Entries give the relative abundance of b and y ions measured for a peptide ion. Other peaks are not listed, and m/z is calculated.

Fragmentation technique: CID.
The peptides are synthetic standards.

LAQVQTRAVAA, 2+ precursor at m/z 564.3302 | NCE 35
161.092 ... 2.0 (y2)
260.160 ... 2.0 (y3)
313.187 ... 4.0 (b3)
331.198 ... 2.0 (y4)
399.235 ... 2.0 (b7²⁺)
412.255 ... 4.0 (b4)
434.754 ... 24.0 (b8²⁺)
472.270 ... 7.0 (y9²⁺)
484.288 ... 100.0 (b9²⁺)
487.299 ... 4.0 (y5)
507.788 ... 2.0 (y10²⁺)
519.806 ... 60.0 (b10²⁺)
540.314 ... 6.0 (b5)
588.346 ... 8.0 (y6)
641.362 ... 2.0 (b6)
716.405 ... 8.0 (y7)
797.463 ... 6.0 (b7)
815.473 ... 6.0 (y8)
868.500 ... 15.0 (b8)
943.532 ... 1.0 (y9)
967.568 ... 39.0 (b9)

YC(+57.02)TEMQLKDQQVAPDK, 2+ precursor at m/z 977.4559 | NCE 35
324.101 ... 4.0 (b2)
359.193 ... 61.0 (y3)
425.149 ... 1.0 (b3)
430.230 ... 47.0 (y4)
450.725 ... 2.0 (y8²⁺)
527.738 ... 2.0 (b8²⁺)
529.298 ... 14.0 (y5)
554.192 ... 3.0 (b4)
571.314 ... 18.0 (y10²⁺)
635.344 ... 4.0 (y11²⁺)
649.281 ... 3.0 (b10²⁺)
657.357 ... 10.0 (y6)
685.232 ... 12.0 (b5)
700.864 ... 14.0 (y12²⁺)
713.310 ... 4.0 (b11²⁺)
762.845 ... 9.0 (b12²⁺)
765.385 ... 13.0 (y13²⁺)
785.415 ... 34.0 (y7)
798.363 ... 12.0 (b13²⁺)
813.291 ... 14.0 (b6)
815.909 ... 31.0 (y14²⁺)
846.890 ... 5.0 (b14²⁺)
895.924 ... 15.0 (y15²⁺)
900.442 ... 63.0 (y8)
904.403 ... 12.0 (b15²⁺)
926.375 ... 29.0 (b7)
1028.537 ... 43.0 (y9)
1054.470 ... 9.0 (b8)
1141.621 ... 47.0 (y10)
1169.497 ... 47.0 (b9)
1269.680 ... 15.0 (y11)
1297.555 ... 9.0 (b10)
1400.720 ... 28.0 (y12)
1425.614 ... 20.0 (b11)
1524.682 ... 39.0 (b12)
1529.763 ... 6.0 (y13)
1595.719 ... 100.0 (b13)
1630.811 ... 6.0 (y14)
1807.799 ... 3.0 (b15)

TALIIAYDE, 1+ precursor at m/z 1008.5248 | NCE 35
286.176 ... 1.0 (b3)
399.260 ... 17.0 (b4)
426.151 ... 3.0 (y3)
497.188 ... 3.0 (y4)
512.344 ... 28.0 (b5)
583.381 ... 58.0 (b6)
610.272 ... 30.0 (y5)
723.356 ... 10.0 (y6)
746.445 ... 100.0 (b7)
836.440 ... 11.0 (y7)
861.472 ... 82.0 (b8)
907.477 ... 1.0 (y8)

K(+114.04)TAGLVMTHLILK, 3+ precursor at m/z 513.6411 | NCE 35
147.113 ... 3.0 (y1)
260.197 ... 15.0 (y2)
312.216 ... 17.0 (y5²⁺)
342.706 ... 4.0 (b6²⁺)
344.193 ... 13.0 (b2)
362.739 ... 21.0 (y6²⁺)
373.281 ... 10.0 (y3)
408.226 ... 3.0 (b7²⁺)
415.230 ... 7.0 (b3)
428.260 ... 45.0 (y7²⁺)
458.750 ... 6.0 (b8²⁺)
472.251 ... 6.0 (b4)
477.794 ... 23.0 (y8²⁺)
486.365 ... 26.0 (y4)
527.279 ... 11.0 (b9²⁺)
534.336 ... 4.0 (y9²⁺)
562.847 ... 26.0 (y10²⁺)
583.821 ... 21.0 (b10²⁺)
585.336 ... 56.0 (b5)
598.365 ... 100.0 (y11²⁺)
623.424 ... 39.0 (y5)
640.363 ... 50.0 (b11²⁺)
648.889 ... 49.0 (y12²⁺)
684.404 ... 61.0 (b6)
696.905 ... 37.0 (b12²⁺)
724.472 ... 62.0 (y6)
815.444 ... 11.0 (b7)
855.512 ... 48.0 (y7)
916.492 ... 4.0 (b8)
954.581 ... 6.0 (y8)

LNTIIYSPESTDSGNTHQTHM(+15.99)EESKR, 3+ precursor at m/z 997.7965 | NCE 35
329.182 ... 3.0 (b3)
390.246 ... 2.0 (y3)
398.187 ... 1.0 (y6²⁺)
442.266 ... 5.0 (b4)
466.716 ... 1.0 (y7²⁺)
517.240 ... 1.0 (y8²⁺)
555.350 ... 3.0 (b5)
700.323 ... 5.0 (y11²⁺)
718.413 ... 2.0 (b6)
757.344 ... 11.0 (y12²⁺)
785.855 ... 1.0 (y13²⁺)
805.445 ... 4.0 (b7)
829.371 ... 15.0 (y14²⁺)
886.884 ... 1.0 (y15²⁺)
902.498 ... 1.0 (b8)
915.929 ... 13.0 (b17²⁺)
932.425 ... 3.0 (y7)
937.408 ... 3.0 (y16²⁺)
979.958 ... 28.0 (b18²⁺)
980.924 ... 27.0 (y17²⁺)
1033.473 ... 1.0 (y8)
1045.446 ... 1.0 (y18²⁺)
1093.972 ... 64.0 (y19²⁺)
1137.488 ... 57.0 (y20²⁺)
1161.532 ... 1.0 (y9)
1219.020 ... 100.0 (y21²⁺)
1219.620 ... 24.0 (b11)
1275.562 ... 81.0 (y22²⁺)
1332.104 ... 18.0 (y23²⁺)
1334.647 ... 3.0 (b12)
1345.088 ... 2.0 (b24²⁺)
1382.628 ... 7.0 (y24²⁺)
1409.135 ... 2.0 (b25²⁺)
1439.649 ... 1.0 (y25²⁺)
1657.735 ... 2.0 (y14)

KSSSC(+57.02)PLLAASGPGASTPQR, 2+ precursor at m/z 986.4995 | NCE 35
390.198 ... 2.0 (b4)
400.230 ... 14.0 (y3)
501.278 ... 6.0 (y4)
508.266 ... 2.0 (b10²⁺)
514.760 ... 6.0 (y11²⁺)
550.229 ... 12.0 (b5)
551.782 ... 5.0 (b11²⁺)
580.292 ... 2.0 (b12²⁺)
588.310 ... 16.0 (y5)
628.819 ... 1.0 (b13²⁺)
647.282 ... 2.0 (b6)
657.330 ... 1.0 (b14²⁺)
659.347 ... 6.0 (y6)
663.362 ... 2.0 (y14²⁺)
692.848 ... 2.0 (b15²⁺)
711.889 ... 4.0 (y15²⁺)
716.369 ... 4.0 (y7)
760.366 ... 13.0 (b7)
786.888 ... 2.0 (b17²⁺)
791.904 ... 4.0 (y16²⁺)
813.421 ... 35.0 (y8)
835.414 ... 3.0 (b18²⁺)
870.443 ... 53.0 (y9)
873.450 ... 42.0 (b8)
878.936 ... 2.0 (y18²⁺)
899.444 ... 2.0 (b19²⁺)
922.452 ... 23.0 (y19²⁺)
944.487 ... 32.0 (b9)
957.475 ... 65.0 (y10)
1015.524 ... 23.0 (b10)
1028.512 ... 84.0 (y11)
1099.549 ... 100.0 (y12)
1102.556 ... 14.0 (b11)
1159.578 ... 12.0 (b12)
1212.633 ... 33.0 (y13)
1256.630 ... 2.0 (b13)
1313.652 ... 2.0 (b14)
1325.717 ... 6.0 (y14)
1384.689 ... 6.0 (b15)
1422.770 ... 78.0 (y15)
1471.721 ... 6.0 (b16)
1572.769 ... 8.0 (b17)
1582.801 ... 7.0 (y16)
1669.821 ... 4.0 (b18)
1756.865 ... 3.0 (y18)
1797.880 ... 4.0 (b19)
1843.897 ... 4.0 (y19)

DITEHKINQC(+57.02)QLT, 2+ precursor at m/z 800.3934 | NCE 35
330.166 ... 3.0 (b3)
361.208 ... 3.0 (y3)
459.209 ... 2.0 (b4)
521.239 ... 13.0 (y4)
540.278 ... 3.0 (b9²⁺)
571.293 ... 15.0 (y9²⁺)
596.267 ... 19.0 (b5)
620.293 ... 6.0 (b10²⁺)
635.814 ... 7.0 (y10²⁺)
649.297 ... 5.0 (y5)
684.322 ... 44.0 (b11²⁺)
686.338 ... 59.0 (y11²⁺)
724.362 ... 25.0 (b6)
740.864 ... 100.0 (b12²⁺)
742.880 ... 44.0 (y12²⁺)
763.340 ... 20.0 (y6)
837.446 ... 35.0 (b7)
876.424 ... 6.0 (y7)
951.489 ... 20.0 (b8)
1004.519 ... 23.0 (y8)
1079.548 ... 28.0 (b9)
1141.578 ... 21.0 (y9)
1239.579 ... 12.0 (b10)
1270.621 ... 3.0 (y10)
1367.637 ... 2.0 (b11)
1371.669 ... 3.0 (y11)

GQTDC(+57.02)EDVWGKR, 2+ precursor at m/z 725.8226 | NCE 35
287.135 ... 3.0 (b3)
303.214 ... 3.0 (y2)
360.235 ... 27.0 (y3)
402.162 ... 5.0 (b4)
525.245 ... 35.0 (y8²⁺)
546.315 ... 52.0 (y4)
562.193 ... 6.0 (b5)
582.759 ... 25.0 (y9²⁺)
633.283 ... 100.0 (y10²⁺)
645.383 ... 57.0 (y5)
691.235 ... 7.0 (b6)
697.312 ... 7.0 (y11²⁺)
760.410 ... 33.0 (y6)
806.262 ... 17.0 (b7)
889.453 ... 21.0 (y7)
905.331 ... 13.0 (b8)
1049.483 ... 50.0 (y8)
1091.410 ... 9.0 (b9)
1148.431 ... 3.0 (b10)
1164.510 ... 29.0 (y9)
1265.558 ... 33.0 (y10)
1276.526 ... 5.0 (b11)

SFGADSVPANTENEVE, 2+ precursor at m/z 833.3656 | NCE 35
478.193 ... 3.0 (b5)
490.214 ... 1.0 (y4)
565.225 ... 1.0 (b6)
619.257 ... 2.0 (y5)
664.294 ... 45.0 (b7)
720.305 ... 5.0 (y6)
761.346 ... 1.0 (b8)
905.385 ... 1.0 (y8)
946.427 ... 3.0 (b10)
1002.437 ... 100.0 (y9)
1047.474 ... 2.0 (b11)
1101.506 ... 1.0 (y10)
1176.517 ... 2.0 (b12)
1303.565 ... 1.0 (y12)
1419.602 ... 5.0 (b14)

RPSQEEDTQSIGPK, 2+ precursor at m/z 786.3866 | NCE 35
244.166 ... 9.0 (y2)
254.161 ... 14.0 (b2)
301.187 ... 45.0 (y3)
414.271 ... 14.0 (y4)
469.252 ... 4.0 (b4)
472.209 ... 2.0 (b8²⁺)
501.303 ... 18.0 (y5)
536.239 ... 2.0 (b9²⁺)
579.755 ... 5.0 (b10²⁺)
598.294 ... 14.0 (b5)
629.362 ... 4.0 (y6)
664.807 ... 2.0 (b12²⁺)
708.336 ... 2.0 (y13²⁺)
713.334 ... 2.0 (b13²⁺)
727.337 ... 15.0 (b6)
730.409 ... 87.0 (y7)
842.364 ... 100.0 (b7)
845.436 ... 14.0 (y8)
943.412 ... 8.0 (b8)
974.479 ... 12.0 (y9)
1071.470 ... 20.0 (b9)
1103.521 ... 3.0 (y10)
1158.502 ... 21.0 (b10)
1231.580 ... 2.0 (y11)
1271.586 ... 50.0 (b11)
1318.612 ... 20.0 (y12)
1328.608 ... 42.0 (b12)
1415.665 ... 10.0 (y13)

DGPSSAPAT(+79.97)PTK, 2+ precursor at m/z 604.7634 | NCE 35
270.108 ... 2.0 (b3)
345.213 ... 10.0 (y3)
357.140 ... 5.0 (b4)
426.697 ... 10.0 (y8²⁺)
444.173 ... 13.0 (b5)
470.213 ... 4.0 (y9²⁺)
515.210 ... 29.0 (b6)
518.739 ... 66.0 (y10²⁺)
526.227 ... 8.0 (y4)
547.250 ... 35.0 (y11²⁺)
597.264 ... 3.0 (y5)
683.299 ... 2.0 (b8)
694.317 ... 100.0 (y6)
765.354 ... 43.0 (y7)
852.386 ... 21.0 (y8)
864.313 ... 1.0 (b9)
939.418 ... 5.0 (y9)
1062.414 ... 2.0 (b11)

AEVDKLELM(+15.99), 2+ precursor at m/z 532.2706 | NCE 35
166.053 ... 13.0 (y1)
201.087 ... 40.0 (b2)
272.142 ... 2.0 (b5²⁺)
279.137 ... 27.0 (y2)
300.155 ... 13.0 (b3)
408.180 ... 5.0 (y3)
415.182 ... 7.0 (b4)
432.231 ... 21.0 (y7²⁺)
496.752 ... 4.0 (y8²⁺)
521.264 ... 10.0 (y4)
543.277 ... 4.0 (b5)
649.359 ... 9.0 (y5)
656.361 ... 10.0 (b6)
764.386 ... 50.0 (y6)
785.404 ... 35.0 (b7)
863.454 ... 100.0 (y7)
898.488 ... 39.0 (b8)